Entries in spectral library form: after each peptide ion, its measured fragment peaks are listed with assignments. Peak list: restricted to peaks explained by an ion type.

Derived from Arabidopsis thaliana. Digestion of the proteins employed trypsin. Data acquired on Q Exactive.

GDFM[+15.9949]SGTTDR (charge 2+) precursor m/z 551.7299
- 120.082 100 [imm. F]
- 175.119 39 [y1]
- 302.115 6 [b3-H2O]
- 320.126 19 [b3]
- 383.161 5 [y7-H2O 2+]
- 391.196 7 [y3]
- 465.705 4 [y8 2+]
- 492.245 5 [y4]
- 549.265 35 [y5]
- 618.286 17 [y6-H2O]
- 636.298 98 [y6]
- 719.336 22 [y7-CH4SO]
- 783.330 17 [y7]
Confidence: firm, 99%